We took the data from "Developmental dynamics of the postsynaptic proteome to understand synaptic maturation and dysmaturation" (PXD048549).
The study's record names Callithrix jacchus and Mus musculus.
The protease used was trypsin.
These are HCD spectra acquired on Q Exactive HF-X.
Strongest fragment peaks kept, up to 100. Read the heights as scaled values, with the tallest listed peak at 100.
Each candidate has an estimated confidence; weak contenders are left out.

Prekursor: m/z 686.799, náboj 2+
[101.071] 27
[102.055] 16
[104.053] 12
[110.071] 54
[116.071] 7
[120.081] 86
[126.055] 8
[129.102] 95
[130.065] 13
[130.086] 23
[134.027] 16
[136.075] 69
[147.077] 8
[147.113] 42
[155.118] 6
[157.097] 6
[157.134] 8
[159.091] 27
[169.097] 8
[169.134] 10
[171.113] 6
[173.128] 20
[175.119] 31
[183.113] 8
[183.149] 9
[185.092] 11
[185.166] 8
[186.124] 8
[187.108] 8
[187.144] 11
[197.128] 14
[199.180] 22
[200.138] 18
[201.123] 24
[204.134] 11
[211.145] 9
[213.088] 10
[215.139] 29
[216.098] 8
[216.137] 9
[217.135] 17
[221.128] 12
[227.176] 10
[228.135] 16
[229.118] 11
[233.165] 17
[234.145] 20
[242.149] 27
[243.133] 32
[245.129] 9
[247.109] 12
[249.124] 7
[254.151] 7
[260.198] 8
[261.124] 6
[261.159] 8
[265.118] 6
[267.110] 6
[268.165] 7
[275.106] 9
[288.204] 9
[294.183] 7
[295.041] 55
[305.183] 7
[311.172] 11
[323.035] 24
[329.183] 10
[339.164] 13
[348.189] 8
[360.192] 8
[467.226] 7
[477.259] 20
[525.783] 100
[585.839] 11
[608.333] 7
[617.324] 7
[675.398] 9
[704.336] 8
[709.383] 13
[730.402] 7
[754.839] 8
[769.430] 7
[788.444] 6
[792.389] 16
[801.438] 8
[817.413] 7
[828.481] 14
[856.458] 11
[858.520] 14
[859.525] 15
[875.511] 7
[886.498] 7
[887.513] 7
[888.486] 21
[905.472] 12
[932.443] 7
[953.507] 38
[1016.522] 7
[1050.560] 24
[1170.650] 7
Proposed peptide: C[Carboxymethyl]C[Carboxymethyl]PPFTFLNSK
Confidence in the match: confident, 99%
Could also be: none in contention
Calculated monoisotopic mass: 1371.5839 Da
Intensity explained: 36%
Cleavages seen: 8 of 10
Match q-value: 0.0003
Precursor neutral mass: 1371.583 Da
Termini: one end was not made by the enzyme
Annotated peaks:
- Imm-F, 120.081
- y1-H2O, 129.102
- y1-NH3, 130.086
- a1, 134.027
- y1, 147.113
- y2-H2O, 216.137
- y2, 234.145
- a2, 295.041
- b2, 323.035
- y3, 348.189
- y8^2, 477.259
- y9^2, 525.783
- y5, 608.333
- y6, 709.383
- y7, 856.458
- y8, 953.507
- y9, 1050.560